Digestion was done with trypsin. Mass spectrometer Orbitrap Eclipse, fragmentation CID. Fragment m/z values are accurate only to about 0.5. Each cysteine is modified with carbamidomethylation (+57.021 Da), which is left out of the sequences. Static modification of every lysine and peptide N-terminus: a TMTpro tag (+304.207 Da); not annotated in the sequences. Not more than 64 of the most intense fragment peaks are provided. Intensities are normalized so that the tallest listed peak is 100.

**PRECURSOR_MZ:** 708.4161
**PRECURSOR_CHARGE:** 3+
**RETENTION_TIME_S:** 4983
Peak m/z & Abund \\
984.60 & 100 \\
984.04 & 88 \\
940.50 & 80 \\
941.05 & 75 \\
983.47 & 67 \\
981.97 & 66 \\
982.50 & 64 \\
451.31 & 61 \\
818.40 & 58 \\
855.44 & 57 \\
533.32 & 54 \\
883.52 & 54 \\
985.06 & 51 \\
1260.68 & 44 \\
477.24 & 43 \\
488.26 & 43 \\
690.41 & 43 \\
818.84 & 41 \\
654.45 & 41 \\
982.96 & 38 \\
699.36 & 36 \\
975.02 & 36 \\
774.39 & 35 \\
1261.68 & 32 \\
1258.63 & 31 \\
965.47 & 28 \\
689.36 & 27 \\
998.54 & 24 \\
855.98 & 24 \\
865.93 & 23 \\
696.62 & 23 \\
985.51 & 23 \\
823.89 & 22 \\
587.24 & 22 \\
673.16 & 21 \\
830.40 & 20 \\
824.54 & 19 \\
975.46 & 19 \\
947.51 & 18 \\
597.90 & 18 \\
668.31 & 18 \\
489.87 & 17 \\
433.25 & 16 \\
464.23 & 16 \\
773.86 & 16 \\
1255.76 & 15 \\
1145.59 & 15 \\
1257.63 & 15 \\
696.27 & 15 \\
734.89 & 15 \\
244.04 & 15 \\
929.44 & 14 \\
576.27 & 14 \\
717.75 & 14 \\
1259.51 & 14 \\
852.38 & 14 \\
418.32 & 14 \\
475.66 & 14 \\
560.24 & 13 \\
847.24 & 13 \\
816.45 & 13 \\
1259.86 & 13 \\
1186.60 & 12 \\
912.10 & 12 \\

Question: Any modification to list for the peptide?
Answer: No, nothing to report.

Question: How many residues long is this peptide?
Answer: Residue count: 13.

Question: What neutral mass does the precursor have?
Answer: In daltons, 2122.226, from (m/z − 1.00728) × 3.

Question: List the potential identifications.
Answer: KQLSEIVNDLAER
Match confidence: firm

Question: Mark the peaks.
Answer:
433.25	b2++
488.26	y4+
489.87	b3++
533.32	b4++
597.90	b5++
654.45	b6++
816.45	y7+
818.40	b9++
929.44	y8+
975.02	b12++
1145.59	y10+
1258.63	y11+
1259.51	y11+ isotope

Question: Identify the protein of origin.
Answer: DNA-directed RNA polymerase subunit beta' (rpoC, A0ABY3WDV2), residues 691 to 703.